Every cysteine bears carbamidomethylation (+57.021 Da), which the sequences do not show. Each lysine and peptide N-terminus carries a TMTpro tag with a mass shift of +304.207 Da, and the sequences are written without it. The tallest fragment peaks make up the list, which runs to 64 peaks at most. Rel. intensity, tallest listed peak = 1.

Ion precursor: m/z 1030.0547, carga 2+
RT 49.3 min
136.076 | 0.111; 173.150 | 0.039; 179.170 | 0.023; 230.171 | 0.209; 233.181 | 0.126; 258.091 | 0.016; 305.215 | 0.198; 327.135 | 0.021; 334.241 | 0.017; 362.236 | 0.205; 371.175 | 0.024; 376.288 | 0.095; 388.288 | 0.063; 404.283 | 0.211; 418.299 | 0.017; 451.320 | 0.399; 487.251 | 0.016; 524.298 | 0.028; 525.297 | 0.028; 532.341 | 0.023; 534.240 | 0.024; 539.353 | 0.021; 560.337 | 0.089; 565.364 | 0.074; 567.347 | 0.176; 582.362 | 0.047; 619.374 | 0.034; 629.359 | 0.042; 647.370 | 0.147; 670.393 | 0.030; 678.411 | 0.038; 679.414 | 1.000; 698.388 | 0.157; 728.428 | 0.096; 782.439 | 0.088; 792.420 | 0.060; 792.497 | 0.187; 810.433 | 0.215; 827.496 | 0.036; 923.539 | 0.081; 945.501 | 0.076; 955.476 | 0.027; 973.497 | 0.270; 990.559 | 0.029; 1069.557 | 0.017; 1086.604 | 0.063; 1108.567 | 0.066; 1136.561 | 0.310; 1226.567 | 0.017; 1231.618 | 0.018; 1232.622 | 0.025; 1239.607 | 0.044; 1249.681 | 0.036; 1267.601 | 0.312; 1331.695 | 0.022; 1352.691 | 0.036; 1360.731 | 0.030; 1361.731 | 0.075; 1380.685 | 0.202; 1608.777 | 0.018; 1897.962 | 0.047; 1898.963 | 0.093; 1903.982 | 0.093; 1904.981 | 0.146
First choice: GPTSYYYMLPMK
Posterior probability: 0.99
Elemental formula: C84[13C]14H149N15[15N]4O24S2 | Calculated mass: 2058.0815 Da | Precursor mass error: +6.5 ppm | Share of listed intensity explained: 66% | Cleavages seen: 10 of 11 | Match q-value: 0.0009 | From protein: Large ribosomal subunit protein uL4m (MRPL4, Q9BYD3) | Measured neutral mass: 2058.095 Da | Order not shown by the fragments: P2-T3
Marked peaks:
136.076 imm. Y
305.215 intact tag
327.135 internal-YY
334.241 a1
362.236 b1
451.320 y1
532.341 a3
560.337 b3
582.362 y2
619.374 a4
629.359 b4-H2O
647.370 b4
679.414 y3
782.439 a5
792.420 b5-H2O
792.497 y4
810.433 b5
923.539 y5
945.501 a6
973.497 b6
1086.604 y6
1108.567 a7
1136.561 b7
1239.607 a8
1267.601 b8
1352.691 a9
1380.685 b9
1608.777 b11

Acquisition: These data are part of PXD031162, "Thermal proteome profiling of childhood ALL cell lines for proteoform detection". The sample comes from Homo sapiens. Sample details: material: cells; health: childhood B cell precursor acute lymphoblastic leukemia; extract: soluble protein after heat treatment; fraction: 56. The proteins had been digested by trypsin. Fragmentation by HCD; spectra measured on Q Exactive HF.